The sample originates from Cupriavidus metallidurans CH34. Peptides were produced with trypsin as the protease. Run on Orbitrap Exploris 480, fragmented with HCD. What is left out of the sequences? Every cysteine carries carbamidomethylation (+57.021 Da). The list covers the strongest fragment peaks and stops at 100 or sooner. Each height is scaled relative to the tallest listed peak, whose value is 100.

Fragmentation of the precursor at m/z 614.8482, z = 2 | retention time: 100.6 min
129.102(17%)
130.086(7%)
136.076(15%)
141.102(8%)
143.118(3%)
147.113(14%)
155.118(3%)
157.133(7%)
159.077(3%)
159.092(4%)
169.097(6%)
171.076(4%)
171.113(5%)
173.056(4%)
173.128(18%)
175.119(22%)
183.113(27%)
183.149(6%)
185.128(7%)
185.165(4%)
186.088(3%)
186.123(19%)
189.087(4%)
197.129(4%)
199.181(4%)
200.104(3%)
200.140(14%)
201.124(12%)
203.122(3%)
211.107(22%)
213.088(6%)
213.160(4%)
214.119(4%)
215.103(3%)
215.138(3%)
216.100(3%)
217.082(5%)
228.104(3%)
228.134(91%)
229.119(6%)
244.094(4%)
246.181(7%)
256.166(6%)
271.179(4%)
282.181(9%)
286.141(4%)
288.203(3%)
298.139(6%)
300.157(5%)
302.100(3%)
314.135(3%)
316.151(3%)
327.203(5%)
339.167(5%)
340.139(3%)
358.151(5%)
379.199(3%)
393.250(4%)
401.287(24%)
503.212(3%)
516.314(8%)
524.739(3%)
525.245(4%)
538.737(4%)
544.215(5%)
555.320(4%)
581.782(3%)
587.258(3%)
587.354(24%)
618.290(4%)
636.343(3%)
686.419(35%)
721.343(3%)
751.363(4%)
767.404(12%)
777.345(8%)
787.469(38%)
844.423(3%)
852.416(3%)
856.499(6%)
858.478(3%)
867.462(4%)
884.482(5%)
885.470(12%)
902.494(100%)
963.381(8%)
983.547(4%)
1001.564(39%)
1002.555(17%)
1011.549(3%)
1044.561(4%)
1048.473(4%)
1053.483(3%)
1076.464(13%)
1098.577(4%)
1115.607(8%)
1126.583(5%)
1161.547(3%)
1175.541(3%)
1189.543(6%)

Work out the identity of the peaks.
  143.12 internal VA-CO
  171.11 internal VA
  173.13 internal TV-CO
  175.12 y1
  183.11 internal TV-H2O
  186.12 internal NV-CO
  189.09 internal N[Deamidated]T-CO
  200.14 a2
  201.12 internal TV
  211.11 b2-NH3
  214.12 internal NV
  215.10 internal VN[Deamidated]
  217.08 internal N[Deamidated]T
  228.13 b2
  229.12 internal DL
  271.18 y2-NH3
  286.14 internal VAD
  288.20 y2
  298.14 internal VN[Deamidated]T-H2O
  300.16 internal ADL
  316.15 internal VN[Deamidated]T
  327.20 b3
  401.29 y3
  516.31 y4
  587.35 y5
  686.42 y6
  787.47 y7
  884.48 y8-H2O
  885.47 y8-NH3
  902.49 y8
  983.55 y9-H2O
  1001.56 y9
  1098.58 y10-NH3
  1115.61 y10

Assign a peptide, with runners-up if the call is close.
LNVN[Deamidated]TVADLLR [99%]